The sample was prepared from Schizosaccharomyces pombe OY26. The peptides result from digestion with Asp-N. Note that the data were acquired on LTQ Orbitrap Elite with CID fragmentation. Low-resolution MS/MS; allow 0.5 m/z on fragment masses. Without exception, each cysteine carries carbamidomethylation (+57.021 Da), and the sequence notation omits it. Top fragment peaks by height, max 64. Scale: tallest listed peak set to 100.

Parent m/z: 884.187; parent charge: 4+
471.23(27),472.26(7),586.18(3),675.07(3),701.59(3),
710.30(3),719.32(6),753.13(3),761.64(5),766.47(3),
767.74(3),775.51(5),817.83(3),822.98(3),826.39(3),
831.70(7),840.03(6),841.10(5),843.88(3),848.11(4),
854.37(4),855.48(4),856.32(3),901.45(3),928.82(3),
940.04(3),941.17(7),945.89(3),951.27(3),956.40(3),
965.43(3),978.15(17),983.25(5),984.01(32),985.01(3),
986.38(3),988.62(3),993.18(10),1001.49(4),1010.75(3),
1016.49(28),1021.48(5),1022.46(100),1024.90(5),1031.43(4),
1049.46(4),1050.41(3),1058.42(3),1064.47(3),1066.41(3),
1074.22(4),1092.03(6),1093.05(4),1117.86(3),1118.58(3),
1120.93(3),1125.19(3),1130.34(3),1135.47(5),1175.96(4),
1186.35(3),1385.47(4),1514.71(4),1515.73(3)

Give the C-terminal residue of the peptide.
K (lysine).

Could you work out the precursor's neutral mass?
A neutral mass of 3532.719 Da follows from (m/z − 1.00728) × 4.

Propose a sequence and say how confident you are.
#1 DEAESGRIQAKNHLESYAYSLRNSLDDPNLK (confidence 0.99)

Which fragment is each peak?
y4 471.23, y4 13C 472.26, b15(2+) 840.03, y8 901.45, b9 986.38, y17(2+) 993.18